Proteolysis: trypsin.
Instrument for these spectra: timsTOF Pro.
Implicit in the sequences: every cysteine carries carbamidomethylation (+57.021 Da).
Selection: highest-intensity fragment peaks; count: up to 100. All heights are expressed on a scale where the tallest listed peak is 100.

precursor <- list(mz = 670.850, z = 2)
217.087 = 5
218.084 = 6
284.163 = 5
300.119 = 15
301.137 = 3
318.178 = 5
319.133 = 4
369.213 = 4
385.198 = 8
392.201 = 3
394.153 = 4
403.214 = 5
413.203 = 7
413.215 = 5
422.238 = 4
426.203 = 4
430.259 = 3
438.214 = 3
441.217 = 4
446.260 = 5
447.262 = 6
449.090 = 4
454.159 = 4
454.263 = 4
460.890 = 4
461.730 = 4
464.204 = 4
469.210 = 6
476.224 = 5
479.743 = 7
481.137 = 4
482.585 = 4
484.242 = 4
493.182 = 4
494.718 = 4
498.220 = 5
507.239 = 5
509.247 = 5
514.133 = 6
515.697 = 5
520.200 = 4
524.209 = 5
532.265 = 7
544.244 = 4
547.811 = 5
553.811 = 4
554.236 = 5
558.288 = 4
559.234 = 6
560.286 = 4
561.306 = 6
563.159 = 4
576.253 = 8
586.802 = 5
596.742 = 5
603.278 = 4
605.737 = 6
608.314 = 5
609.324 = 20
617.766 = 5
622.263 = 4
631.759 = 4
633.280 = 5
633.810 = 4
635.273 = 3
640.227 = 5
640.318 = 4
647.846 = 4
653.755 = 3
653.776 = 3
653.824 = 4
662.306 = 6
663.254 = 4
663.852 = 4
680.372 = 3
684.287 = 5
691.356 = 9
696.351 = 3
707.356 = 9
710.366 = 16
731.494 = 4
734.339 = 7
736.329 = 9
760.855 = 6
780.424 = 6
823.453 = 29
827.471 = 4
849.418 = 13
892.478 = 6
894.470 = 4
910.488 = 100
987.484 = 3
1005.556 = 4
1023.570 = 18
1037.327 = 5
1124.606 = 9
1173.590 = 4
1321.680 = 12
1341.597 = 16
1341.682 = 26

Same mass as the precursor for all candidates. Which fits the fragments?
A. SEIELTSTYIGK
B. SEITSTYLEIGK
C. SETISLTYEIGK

Best fit: C
The b and y ions that match come to 1 for A, 4 for B and 7 for C.

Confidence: 99%
What each peak is: {"910.488": "y8", "823.453": "y7", "609.324": "y5", "1023.570": "y9", "710.366": "y6", "300.119": "b3-H2O", "1124.606": "y10", "413.203": "b4-H2O", "892.478": "y8-H2O", "446.260": "y4", "553.811": "y10-H2O(2+)", "1005.556": "y9-H2O"}